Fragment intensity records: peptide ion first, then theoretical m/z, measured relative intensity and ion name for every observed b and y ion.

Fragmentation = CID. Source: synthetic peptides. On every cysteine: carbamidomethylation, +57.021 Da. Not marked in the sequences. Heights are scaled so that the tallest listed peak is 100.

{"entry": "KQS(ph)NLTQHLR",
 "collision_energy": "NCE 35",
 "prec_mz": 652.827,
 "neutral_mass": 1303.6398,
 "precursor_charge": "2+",
 "mzs": [257.161, 288.203, 326.147, 327.688, 384.230, 424.159, 425.262, 440.700, 509.229, 524.750, 538.202, 553.320, 588.780, 752.334, 767.452, 880.392, 881.495, 1017.451, 1048.494, 1130.535, 1176.552],
 "intensities": [35, 24, 19, 2, 3, 8, 66, 10, 13, 7, 5, 88, 30, 10, 31, 22, 100, 18, 42, 28, 3],
 "label": ["b2", "y2", "b5++", "y5++", "y6++", "b3", "y3", "b7++", "b8++", "y8++", "b4", "y4", "y9++", "b6", "y6", "b7", "y7", "b8", "y8", "b9", "y9"]}

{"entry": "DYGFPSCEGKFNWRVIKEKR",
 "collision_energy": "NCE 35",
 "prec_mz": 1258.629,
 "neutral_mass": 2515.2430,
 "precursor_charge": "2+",
 "mzs": [673.436, 772.504, 780.960, 1017.539, 1091.073, 1114.684, 1119.584, 1171.573, 1201.115, 1228.727, 1560.912, 1744.754, 1956.906],
 "intensities": [2, 3, 10, 4, 1, 3, 4, 8, 100, 7, 2, 1, 1],
 "label": ["y5", "y6", "y12++", "y16++", "y17++", "y8", "y18++", "b19++", "y19++", "y9", "y12", "b14", "b16"]}

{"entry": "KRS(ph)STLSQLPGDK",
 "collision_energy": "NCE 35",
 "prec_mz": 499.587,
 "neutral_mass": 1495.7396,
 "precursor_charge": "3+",
 "mzs": [147.113, 208.611, 226.604, 262.140, 265.153, 270.121, 285.203, 319.161, 320.644, 329.182, 372.698, 377.186, 416.214, 420.702, 429.240, 452.202, 479.764, 484.732, 523.280, 529.298, 539.234, 541.274, 589.800, 606.779, 618.311, 640.281, 657.357, 675.824, 684.830, 744.389, 753.365, 840.398, 857.473, 968.456, 1081.540],
 "intensities": [2, 3, 4, 4, 2, 10, 3, 18, 10, 7, 11, 35, 100, 13, 7, 5, 5, 26, 10, 35, 2, 40, 2, 1, 3, 15, 23, 13, 5, 56, 9, 3, 9, 2, 2],
 "label": ["y1", "y4++", "b3++", "y2", "y5++", "b4++", "b2", "y3", "b5++", "y6++", "y7++", "b6++", "y4", "b7++", "y8++", "b3", "y9++", "b8++", "y10++", "y5", "b4", "b9++", "b10++", "y11++", "b11++", "b5", "y6", "b12++", "y12++", "y7", "b6", "b7", "y8", "b8", "b9"]}

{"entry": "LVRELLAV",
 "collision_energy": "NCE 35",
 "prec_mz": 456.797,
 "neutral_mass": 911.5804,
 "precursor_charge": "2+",
 "mzs": [189.123, 213.160, 302.207, 362.739, 369.261, 398.258, 400.255, 415.292, 498.303, 544.334, 611.388, 700.435, 724.472, 795.509],
 "intensities": [44, 5, 10, 4, 11, 95, 1, 1, 2, 3, 26, 18, 100, 92],
 "label": ["y2", "b2", "y3", "b6++", "b3", "b7++", "y7++", "y4", "b4", "y5", "b5", "y6", "b6", "b7"]}

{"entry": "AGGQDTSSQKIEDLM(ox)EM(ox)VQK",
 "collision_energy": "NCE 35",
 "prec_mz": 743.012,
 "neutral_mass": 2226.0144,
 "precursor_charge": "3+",
 "mzs": [275.171, 314.146, 325.663, 374.240, 399.180, 429.173, 455.722, 480.723, 513.236, 521.275, 530.221, 537.265, 577.757, 601.786, 617.253, 634.299, 650.318, 659.299, 698.347, 704.285, 715.842, 762.376, 789.359, 797.353, 805.892, 832.343, 849.408, 853.881, 899.932, 910.437, 927.398, 957.445, 960.438, 976.932, 1021.474, 1025.464, 1040.962, 1049.985, 1073.522, 1078.496, 1154.507, 1202.565, 1267.591, 1317.592],
 "intensities": [6, 10, 4, 9, 3, 11, 8, 4, 8, 11, 10, 12, 4, 14, 6, 9, 36, 21, 28, 7, 26, 4, 9, 40, 29, 8, 62, 7, 71, 19, 9, 100, 10, 37, 6, 33, 56, 14, 9, 6, 20, 8, 3, 4],
 "label": ["y2", "b4", "y5++", "y3", "y6++", "b5", "y7++", "b10++", "y8++", "y4", "b6", "b11++", "y9++", "b12++", "b7", "y10++", "y5", "b13++", "y11++", "b8", "b14++", "y12++", "b15++", "y6", "y13++", "b9", "y14++", "b16++", "y15++", "y7", "b17++", "y16++", "b10", "b18++", "y17++", "y8", "b19++", "y18++", "b11", "y19++", "y9", "b12", "y10", "b13"]}

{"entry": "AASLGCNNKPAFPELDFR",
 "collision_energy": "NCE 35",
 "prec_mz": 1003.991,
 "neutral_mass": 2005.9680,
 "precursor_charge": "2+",
 "mzs": [322.187, 550.298, 674.293, 679.341, 724.370, 776.394, 788.336, 804.385, 832.896, 843.401, 889.438, 916.431, 923.462, 932.954, 968.473, 994.499, 1084.520, 1091.552, 1219.647, 1231.589, 1328.642, 1333.690, 1447.733, 1457.684, 1570.768, 1664.785, 1685.795, 1832.864],
 "intensities": [21, 5, 3, 2, 2, 50, 6, 3, 6, 2, 8, 11, 18, 9, 3, 25, 3, 100, 10, 17, 2, 6, 3, 5, 2, 4, 42, 4],
 "label": ["y2", "y4", "b7", "y5", "y12++", "y6", "b8", "y13++", "y14++", "b16++", "y15++", "b9", "y7", "y16++", "y17++", "y8", "b11", "y9", "y10", "b12", "b13", "y11", "y12", "b14", "b15", "y14", "b16", "b17"]}

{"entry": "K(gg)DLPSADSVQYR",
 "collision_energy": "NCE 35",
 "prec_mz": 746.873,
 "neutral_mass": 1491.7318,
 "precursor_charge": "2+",
 "mzs": [338.182, 358.172, 466.241, 471.256, 511.749, 565.309, 568.309, 625.804, 652.341, 655.341, 726.378, 767.368, 838.405, 841.405, 925.437, 928.437, 1022.490, 1027.505, 1135.574, 1155.564, 1250.601, 1318.627],
 "intensities": [4, 13, 11, 43, 3, 4, 9, 1, 16, 3, 6, 11, 7, 7, 7, 2, 100, 7, 22, 4, 2, 5],
 "label": ["y2", "b2", "y3", "b3", "y9++", "y4", "b4", "y11++", "y5", "b5", "b6", "y6", "y7", "b7", "y8", "b8", "y9", "b9", "y10", "b10", "y11", "b11"]}

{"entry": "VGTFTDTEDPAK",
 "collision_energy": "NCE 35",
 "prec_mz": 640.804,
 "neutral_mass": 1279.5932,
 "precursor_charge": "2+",
 "mzs": [258.145, 315.203, 388.177, 405.213, 430.230, 506.261, 512.235, 559.272, 562.759, 591.270, 621.288, 660.320, 722.336, 775.347, 851.378, 876.395, 966.405, 1023.463, 1124.511, 1134.495, 1181.532],
 "intensities": [7, 56, 2, 5, 20, 5, 5, 11, 16, 4, 9, 25, 2, 56, 7, 100, 38, 35, 7, 5, 11],
 "label": ["b3", "y3", "y7++", "b4", "y4", "b5", "y9++", "y5", "y10++", "y11++", "b6", "y6", "b7", "y7", "b8", "y8", "b9", "y9", "y10", "b11", "y11"]}

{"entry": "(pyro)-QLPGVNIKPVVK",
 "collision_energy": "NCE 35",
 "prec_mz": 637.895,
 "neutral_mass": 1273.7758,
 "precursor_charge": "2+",
 "mzs": [246.181, 322.176, 379.198, 399.266, 442.302, 448.800, 477.311, 478.266, 525.837, 570.397, 592.309, 683.481, 705.393, 797.524, 896.593, 953.614, 1029.609, 1128.678],
 "intensities": [2, 2, 4, 2, 17, 4, 3, 4, 100, 13, 3, 8, 9, 32, 1, 4, 2, 2],
 "label": ["y2", "b3", "b4", "y7++", "y4", "y8++", "y9++", "b5", "y10++", "y5", "b6", "y6", "b7", "y7", "y8", "y9", "b10", "b11"]}

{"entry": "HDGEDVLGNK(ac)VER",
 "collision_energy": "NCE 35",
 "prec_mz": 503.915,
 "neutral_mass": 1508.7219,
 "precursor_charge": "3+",
 "mzs": [175.119, 287.171, 304.162, 327.130, 344.193, 372.704, 383.672, 403.230, 412.183, 429.246, 439.157, 469.204, 478.780, 536.293, 554.184, 573.336, 600.815, 603.791, 653.253, 668.312, 687.378, 744.400, 766.337, 823.358, 857.484, 937.401],
 "intensities": [13, 5, 30, 11, 12, 53, 73, 47, 29, 48, 2, 10, 3, 1, 91, 11, 2, 48, 100, 45, 22, 99, 27, 6, 9, 2],
 "label": ["y1", "y4++", "y2", "b6++", "y5++", "y6++", "b7++", "y3", "b8++", "y7++", "b4", "b9++", "y8++", "y9++", "b5", "y4", "y10++", "b11++", "b6", "b12++", "y5", "y6", "b7", "b8", "y7", "b9"]}

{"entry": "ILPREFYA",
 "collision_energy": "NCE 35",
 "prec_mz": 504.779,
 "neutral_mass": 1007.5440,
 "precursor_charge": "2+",
 "mzs": [227.175, 253.118, 391.695, 400.187, 448.237, 460.255, 756.440, 782.383, 919.504],
 "intensities": [29, 5, 39, 1, 4, 26, 8, 100, 2],
 "label": ["b2", "y2", "y6++", "y3", "y7++", "b7++", "b6", "y6", "b7"]}